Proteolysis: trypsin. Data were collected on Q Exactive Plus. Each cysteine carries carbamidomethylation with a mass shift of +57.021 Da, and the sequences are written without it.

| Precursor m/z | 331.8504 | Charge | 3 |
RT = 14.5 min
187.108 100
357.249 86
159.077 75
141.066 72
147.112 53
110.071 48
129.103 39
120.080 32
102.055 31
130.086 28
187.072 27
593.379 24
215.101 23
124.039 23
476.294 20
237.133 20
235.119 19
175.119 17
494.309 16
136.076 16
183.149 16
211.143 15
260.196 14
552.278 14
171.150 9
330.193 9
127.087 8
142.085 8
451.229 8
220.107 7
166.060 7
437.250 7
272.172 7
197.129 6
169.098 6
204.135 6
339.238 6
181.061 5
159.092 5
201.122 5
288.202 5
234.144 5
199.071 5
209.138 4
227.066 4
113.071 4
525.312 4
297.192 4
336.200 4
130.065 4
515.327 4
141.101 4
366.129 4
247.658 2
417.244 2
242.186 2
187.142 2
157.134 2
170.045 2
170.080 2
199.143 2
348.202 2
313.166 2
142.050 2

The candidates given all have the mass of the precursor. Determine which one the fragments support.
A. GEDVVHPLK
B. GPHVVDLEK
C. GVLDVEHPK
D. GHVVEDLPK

A; GEDVVHPLK.

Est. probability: 99%
Explained peaks:
| m/z | ion |
|---|---|
| 147.112 | y1 |
| 260.196 | y2 |
| 357.249 | y3 |
| 494.309 | y4 |
| 247.658 | y4^2 |
| 593.379 | y5 |
| 297.192 | y5^2 |
| 187.072 | b2 |
| 129.103 | y1-H2O |
| 130.086 | y1-NH3 |
| 242.186 | y2-H2O |
| 339.238 | y3-H2O |
| 476.294 | y4-H2O |
| 159.077 | a2 |
| 336.200 | internal VVH |
| 348.202 | internal HPL |
| 451.229 | internal DVVH |
| 102.055 | Imm-E |
| 110.071 | Imm-H |